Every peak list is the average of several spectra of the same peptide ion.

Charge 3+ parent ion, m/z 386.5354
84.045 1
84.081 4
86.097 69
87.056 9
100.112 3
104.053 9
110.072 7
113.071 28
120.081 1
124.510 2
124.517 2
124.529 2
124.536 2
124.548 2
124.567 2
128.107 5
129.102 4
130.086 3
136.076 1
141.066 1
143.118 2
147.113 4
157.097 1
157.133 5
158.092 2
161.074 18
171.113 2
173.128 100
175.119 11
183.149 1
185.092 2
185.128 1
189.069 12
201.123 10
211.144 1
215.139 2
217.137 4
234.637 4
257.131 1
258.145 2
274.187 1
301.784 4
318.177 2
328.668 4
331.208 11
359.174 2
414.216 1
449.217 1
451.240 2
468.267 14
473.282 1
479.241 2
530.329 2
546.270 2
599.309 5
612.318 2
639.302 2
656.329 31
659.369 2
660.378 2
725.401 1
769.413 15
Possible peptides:
1) SLGMLGMHGVR (99%)
Modified residues: none
Cleavages seen: 9 of 10
Order taken from the database: S1-L2
Peak assignments: L/I immonium 86.097; M immonium 104.053; H immonium 110.072; int. GV-CO 129.102; int. LG-CO 143.118; int. GV 157.097; y(1)-NH3 158.092; int. GM-CO 161.074; int. LG 171.113; a(2) 173.128; y(1) 175.119; int. GM 189.069; b(2) 201.123; y(4)++ 234.637; b(3) 258.145; y(2) 274.187; y(6)++ 328.668; y(3) 331.208; int. GMLG 359.174; y(4)-NH3 451.240; y(4) 468.267; y(9)++ 479.241; y(5) 599.309; y(6)-NH3 639.302; y(6) 656.329; y(7) 769.413

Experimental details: The sample analysed here came from Escherichia coli. Spectra were acquired by HCD fragmentation.